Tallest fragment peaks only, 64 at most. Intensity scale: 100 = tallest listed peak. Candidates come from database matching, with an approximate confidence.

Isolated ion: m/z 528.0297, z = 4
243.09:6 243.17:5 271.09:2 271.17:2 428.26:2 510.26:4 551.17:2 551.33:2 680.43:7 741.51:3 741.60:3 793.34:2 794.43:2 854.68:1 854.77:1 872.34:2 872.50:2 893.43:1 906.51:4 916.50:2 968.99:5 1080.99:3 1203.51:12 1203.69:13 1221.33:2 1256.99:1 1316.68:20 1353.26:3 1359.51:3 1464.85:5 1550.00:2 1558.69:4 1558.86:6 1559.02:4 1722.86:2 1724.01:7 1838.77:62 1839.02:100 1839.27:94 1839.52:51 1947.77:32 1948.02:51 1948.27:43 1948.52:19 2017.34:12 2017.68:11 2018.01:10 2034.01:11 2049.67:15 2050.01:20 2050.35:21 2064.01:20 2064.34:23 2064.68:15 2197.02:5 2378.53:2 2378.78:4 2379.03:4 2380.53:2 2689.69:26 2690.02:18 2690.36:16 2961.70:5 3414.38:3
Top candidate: (cam)-NVDHIEHVSDLLEYLKK
Reliability: less likely, 25%
Precursor neutral mass: 2108.090 Da
What each peak is:
1839.02 → y(15)
1316.68 → b(11)
1203.69 → b(10)
1724.01 → y(14)
680.43 → y(5)
1558.86 → b(13)
243.09 → a(2)
906.51 → y(7)
271.09 → b(2)
551.33 → y(4)

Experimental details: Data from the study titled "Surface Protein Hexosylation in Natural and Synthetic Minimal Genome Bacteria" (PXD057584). Organisms in this study: Mycoplasmoides genitalium G37 and Mycoplasma mycoides subsp. capri str. GM12. Conditions of this sample: strain: JCVI-Syn3A; material: membrane-enriched cell fraction; genotype: synthetic minimal genome; medium: SP4 medium with 3 mg/mL maltose; time: stationary phase; extract: trypsin/Lys-C digest, C18 cleanup. Proteins were proteolysed with trypsin. Run on LTQ Orbitrap Velos Pro. Fragment m/z values are accurate only to about 0.5.